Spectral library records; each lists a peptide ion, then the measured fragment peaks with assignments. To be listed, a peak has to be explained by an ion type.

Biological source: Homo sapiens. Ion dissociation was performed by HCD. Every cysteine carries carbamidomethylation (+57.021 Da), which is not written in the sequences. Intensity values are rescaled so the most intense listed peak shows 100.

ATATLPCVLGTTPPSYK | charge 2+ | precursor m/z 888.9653
    mz[129.102] = 6 "y1-H2O"
    mz[136.076] = 5 "Imm-Y"
    mz[145.098] = 5 "a2"
    mz[147.113] = 6 "y1"
    mz[155.082] = 10 "b2-H2O"
    mz[173.092] = 15 "b2"
    mz[226.119] = 13 "b3-H2O"
    mz[230.096] = 6 "int. PC-CO"
    mz[258.091] = 21 "int. PC"
    mz[268.166] = 11 "int. ATL-H2O"
    mz[282.145] = 4 "int. PPS"
    mz[286.176] = 5 "int. ATL"
    mz[294.181] = 5 "int. TLP-H2O"
    mz[300.156] = 7 "int. TTP"
    mz[310.177] = 3 "y2"
    mz[312.191] = 4 "int. TLP"
    mz[327.167] = 46 "b4-H2O"
    mz[345.177] = 21 "b4"
    mz[357.159] = 25 "int. PCV"
    mz[397.208] = 4 "y3"
    mz[440.251] = 14 "b5-H2O"
    mz[445.208] = 4 "int. PPSY"
    mz[470.243] = 9 "int. LPCV"
    mz[494.262] = 10 "y4"
    mz[573.303] = 9 "y5-H2O"
    mz[591.314] = 100 "y5"
    mz[692.361] = 13 "y6"
    mz[793.410] = 6 "y7"
    mz[850.431] = 23 "y8"
    mz[963.516] = 13 "y9"
    mz[1222.605] = 4 "y11"
Confidence in the match: almost certain

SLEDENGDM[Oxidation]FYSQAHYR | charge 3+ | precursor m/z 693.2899
    mz[101.071] = 4 "Imm-Q"
    mz[102.055] = 8 "Imm-E"
    mz[110.071] = 6 "Imm-H"
    mz[120.081] = 24 "Imm-F"
    mz[136.076] = 24 "Imm-Y"
    mz[173.128] = 100 "a2"
    mz[175.119] = 23 "y1"
    mz[201.123] = 30 "b2"
    mz[217.081] = 6 "int. ED-CO"
    mz[226.083] = 5 "int. EN-H2O"
    mz[244.093] = 5 "int. EN"
    mz[245.076] = 5 "int. ED"
    mz[338.182] = 14 "y2"
    mz[475.242] = 6 "y3"
    mz[546.281] = 7 "y4"
    mz[674.331] = 6 "y5"
    mz[761.372] = 30 "y6"
    mz[924.423] = 17 "y7"
    mz[925.425] = 18 "y7 M+1"
    mz[939.357] = 7 "y15^2"
    mz[1071.493] = 6 "y8"
Confidence in the match: almost certain

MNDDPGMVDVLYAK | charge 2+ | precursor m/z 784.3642
    mz[129.103] = 5 "y1-H2O"
    mz[130.088] = 2 "y1-NH3"
    mz[136.076] = 4 "Imm-Y"
    mz[147.114] = 5 "y1"
    mz[155.082] = 3 "int. PG"
    mz[218.097] = 5 "a2"
    mz[218.151] = 11 "y2"
    mz[229.065] = 10 "b2-NH3"
    mz[230.079] = 14 "int. ND"
    mz[246.092] = 30 "b2"
    mz[286.123] = 5 "int. PGM"
    mz[314.172] = 2 "int. VDV"
    mz[328.188] = 3 "int. DVL"
    mz[344.093] = 9 "b3-NH3"
    mz[345.106] = 18 "int. NDD"
    mz[361.119] = 18 "b3"
    mz[381.215] = 16 "y3"
    mz[385.191] = 6 "int. PGMV"
    mz[458.136] = 3 "b4-H2O"
    mz[459.119] = 11 "b4-NH3"
    mz[476.147] = 29 "b4"
    mz[494.300] = 14 "y4"
    mz[500.221] = 11 "int. PGMVD"
    mz[546.794] = 18 "y10^2"
    mz[593.370] = 11 "y5"
    mz[599.289] = 4 "int. PGMVDV"
    mz[604.308] = 3 "y11^2"
    mz[612.215] = 2 "b6-H2O"
    mz[613.201] = 2 "b6-NH3"
    mz[630.221] = 2 "b6"
    mz[708.395] = 17 "y6"
    mz[761.261] = 4 "b7"
    mz[775.853] = 2 "precursor-NH3^2"
    mz[807.465] = 18 "y7"
    mz[860.329] = 3 "b8"
    mz[938.504] = 6 "y8"
    mz[995.529] = 20 "y9"
    mz[1092.581] = 100 "y10"
    mz[1207.608] = 13 "y11"
    mz[1322.639] = 18 "y12"
    mz[1436.683] = 4 "y13"
Confidence in the match: almost certain

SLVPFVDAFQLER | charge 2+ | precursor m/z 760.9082
    mz[101.071] = 5 "Imm-Q"
    mz[120.081] = 36 "Imm-F"
    mz[158.093] = 4 "y1-NH3"
    mz[169.133] = 4 "int. VP-CO"
    mz[173.128] = 100 "a2"
    mz[175.119] = 32 "y1"
    mz[197.129] = 3 "int. VP"
    mz[201.123] = 80 "b2"
    mz[217.133] = 73 "int. PF-CO"
    mz[219.113] = 3 "int. AF"
    mz[242.150] = 5 "int. QL"
    mz[245.128] = 53 "int. PF"
    mz[276.134] = 3 "int. FQ"
    mz[300.191] = 5 "b3"
    mz[304.161] = 4 "y2"
    mz[344.196] = 8 "int. VPF"
    mz[347.171] = 3 "int. AFQ"
    mz[362.171] = 2 "int. FVD"
    mz[400.218] = 5 "y3-NH3"
    mz[417.246] = 5 "y3"
    mz[433.207] = 3 "int. FVDA"
    mz[459.224] = 10 "int. PFVD"
    mz[462.199] = 3 "int. DAFQ"
    mz[528.276] = 2 "y4-NH3"
    mz[530.260] = 3 "int. PFVDA"
    mz[545.303] = 6 "y4"
    mz[692.373] = 12 "y5"
    mz[763.410] = 47 "y6"
    mz[878.437] = 46 "y7"
    mz[977.505] = 44 "y8"
    mz[1124.573] = 24 "y9"
    mz[1221.625] = 47 "y10"
Confidence in the match: almost certain